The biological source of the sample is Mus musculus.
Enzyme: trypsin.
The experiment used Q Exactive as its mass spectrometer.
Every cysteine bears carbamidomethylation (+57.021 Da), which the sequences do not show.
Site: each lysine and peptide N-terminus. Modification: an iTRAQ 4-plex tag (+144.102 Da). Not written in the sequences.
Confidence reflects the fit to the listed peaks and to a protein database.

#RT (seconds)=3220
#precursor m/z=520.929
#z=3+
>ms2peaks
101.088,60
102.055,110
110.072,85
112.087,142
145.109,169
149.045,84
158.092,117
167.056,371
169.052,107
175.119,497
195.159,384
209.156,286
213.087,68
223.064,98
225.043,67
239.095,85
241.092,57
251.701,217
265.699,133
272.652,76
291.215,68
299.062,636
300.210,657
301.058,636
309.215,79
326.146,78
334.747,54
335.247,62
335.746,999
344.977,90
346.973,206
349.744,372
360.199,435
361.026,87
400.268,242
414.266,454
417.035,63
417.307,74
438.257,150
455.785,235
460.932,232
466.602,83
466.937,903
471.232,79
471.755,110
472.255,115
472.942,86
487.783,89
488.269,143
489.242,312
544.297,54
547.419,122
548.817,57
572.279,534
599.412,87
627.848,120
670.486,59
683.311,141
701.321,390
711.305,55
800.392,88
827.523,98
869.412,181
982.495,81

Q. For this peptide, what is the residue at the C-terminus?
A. It is arginine (R).

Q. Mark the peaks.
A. y1 +R (175.12), y3 +GQ (360.20), y4 +E (489.24), b1 +K (417.31), b1++ (209.16), b2++ +I (265.70), y1-NH3 (158.09), y4-H2O (471.23), y5-CH4SO (572.28), y6-CH4SO (701.32), y7-CH4SO (800.39), b3-H3PO4 (599.41), b3-H3PO4++ (300.21), b4-H3PO4++ (349.74), b5-H3PO4 (827.52), b5-H3PO4++ (414.27), b6-H3PO4++ (487.78), p-H3PO4+++ (488.27), immonium E (102.06), immonium R-NH3 (112.09), cleaved tag (145.11)

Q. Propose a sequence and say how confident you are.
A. KIS[Phospho]VEM[Oxidation]EGQR
Estimated confidence: secure

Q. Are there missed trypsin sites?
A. Yes: after K1 (1 in all).

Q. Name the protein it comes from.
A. Microtubule-actin cross-linking factor 1, isoforms 1/2/3/4 (Macf1, Q9QXZ0), residues 2821 to 2830.

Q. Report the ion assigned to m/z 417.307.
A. That's b1 at m/z 417.307, in other words the first residue (K), charge 1+.

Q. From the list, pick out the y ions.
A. y1, y3 and y4.